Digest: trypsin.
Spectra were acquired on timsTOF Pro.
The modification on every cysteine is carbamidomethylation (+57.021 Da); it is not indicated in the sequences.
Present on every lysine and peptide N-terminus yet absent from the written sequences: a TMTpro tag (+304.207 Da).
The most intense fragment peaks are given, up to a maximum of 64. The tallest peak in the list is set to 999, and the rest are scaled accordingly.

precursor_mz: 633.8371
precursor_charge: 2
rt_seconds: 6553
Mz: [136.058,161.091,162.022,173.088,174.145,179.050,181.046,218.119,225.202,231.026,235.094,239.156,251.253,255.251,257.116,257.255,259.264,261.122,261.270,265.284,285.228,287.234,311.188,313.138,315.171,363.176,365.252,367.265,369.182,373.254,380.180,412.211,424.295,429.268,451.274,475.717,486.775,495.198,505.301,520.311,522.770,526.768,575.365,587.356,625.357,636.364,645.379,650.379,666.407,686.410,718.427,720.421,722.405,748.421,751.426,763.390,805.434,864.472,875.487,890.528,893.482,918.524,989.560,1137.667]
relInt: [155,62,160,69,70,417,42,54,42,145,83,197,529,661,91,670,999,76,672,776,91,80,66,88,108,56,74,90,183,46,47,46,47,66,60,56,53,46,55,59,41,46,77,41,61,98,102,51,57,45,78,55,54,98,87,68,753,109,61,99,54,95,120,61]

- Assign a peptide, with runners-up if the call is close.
  SAGDLGIAVC
Est. probability: 0.99

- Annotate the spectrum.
  179.050 -> y1, 520.311 -> b3, 720.421 -> a5, 748.421 -> b5, 805.434 -> b6, 890.528 -> a7, 918.524 -> b7, 989.560 -> b8

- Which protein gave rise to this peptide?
  C-terminal-binding protein 1 (Ctbp1, A0A8C2LDI0), residues 109 to 118; it is shared, with other genes numbering 1.